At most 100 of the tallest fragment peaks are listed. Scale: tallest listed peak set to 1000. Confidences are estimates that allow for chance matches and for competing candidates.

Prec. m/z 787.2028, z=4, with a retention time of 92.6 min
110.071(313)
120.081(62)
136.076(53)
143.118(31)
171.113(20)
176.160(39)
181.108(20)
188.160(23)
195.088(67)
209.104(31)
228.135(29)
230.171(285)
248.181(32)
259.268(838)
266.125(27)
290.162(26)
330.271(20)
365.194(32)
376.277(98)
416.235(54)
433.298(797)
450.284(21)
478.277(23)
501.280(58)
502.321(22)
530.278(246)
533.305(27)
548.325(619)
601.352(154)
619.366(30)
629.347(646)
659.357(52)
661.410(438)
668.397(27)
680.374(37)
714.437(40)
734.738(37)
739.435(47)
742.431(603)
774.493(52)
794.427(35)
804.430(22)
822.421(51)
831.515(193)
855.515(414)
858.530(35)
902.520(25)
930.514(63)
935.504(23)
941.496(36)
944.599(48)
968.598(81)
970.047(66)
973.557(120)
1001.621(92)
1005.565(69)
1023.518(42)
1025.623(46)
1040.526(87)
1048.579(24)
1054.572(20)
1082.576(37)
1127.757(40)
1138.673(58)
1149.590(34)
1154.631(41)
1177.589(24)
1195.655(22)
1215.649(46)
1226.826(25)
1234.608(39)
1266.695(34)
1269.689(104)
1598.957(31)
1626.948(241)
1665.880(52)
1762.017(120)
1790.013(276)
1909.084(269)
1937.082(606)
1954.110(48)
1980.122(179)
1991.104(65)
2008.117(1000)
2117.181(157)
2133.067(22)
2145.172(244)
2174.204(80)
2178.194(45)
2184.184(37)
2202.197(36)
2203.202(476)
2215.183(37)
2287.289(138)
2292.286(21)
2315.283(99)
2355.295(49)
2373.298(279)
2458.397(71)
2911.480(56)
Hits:
1) [TMT6plex]-GENVILLGEDK[TMT6plex]YFAHGLGILN[Deamidated]GK[TMT6plex]	very strong, 99%
PTMs: a TMT 6/10/11-plex tag on the N-terminus, a TMT 6/10/11-plex tag on K11, deamidation on N21 and a TMT 6/10/11-plex tag on K23 | Chemical formula: C136[13C]12H236N31[15N]3O40 | Monoisotopic mass: 3144.7792 Da | Intensity explained: 74% | Bond coverage: 20 of 22 | Protein match: Protein-glutamine gamma-glutamyltransferase (tgl, P40746) | Species: Bacillus subtilis | Order taken from the database: G1-E2, E9-D10
Interpreted peaks:
  376.277 y1
  433.298 y2
  548.325 y3
  661.410 y4
  774.493 y5
  831.515 y6
  944.599 y7
  1001.621 y8
  1138.673 y9
  2178.194 y16
  416.235 b2
  530.278 b3
  629.347 b4
  742.431 b5
  855.515 b6
  968.598 b7
  1025.623 b8
  1269.689 b10
  1626.948 b11
  1790.013 b12
  1937.082 b13
  2008.117 b14
  2145.172 b15
  2202.197 b16
  734.738 b16+++
  2315.283 b17
  1991.104 b14-NH3
  2184.184 b16-H2O
  2355.295 b18-NH3
  601.352 a4
  714.437 a5
  1598.957 a11
  1762.017 a12
  1909.084 a13
  1980.122 a14
  2117.181 a15
  2174.204 a16
  2287.289 a17
  143.118 LG-CO internal
  171.113 LG internal
  181.108 AH-CO internal
  195.088 HG internal
  209.104 AH internal
  228.135 GLG internal
  266.125 AHG internal
  365.194 HGLG internal
  659.357 GEDK[TMT6plex] internal
  668.397 K[TMT6plex]YF internal
  739.435 K[TMT6plex]YFA internal
  110.071 immonium H
  120.081 immonium F
  136.076 immonium Y
  230.171 tag ion

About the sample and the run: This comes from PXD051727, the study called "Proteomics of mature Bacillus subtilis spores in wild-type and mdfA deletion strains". The biological material was derived from Bacillus subtilis PY79. Sample details: strain: PY79; material: mature spores; extract: high pH reversed-phase peptide fraction; fraction: 5. Digestion protease: trypsin. Data were collected on Orbitrap Fusion.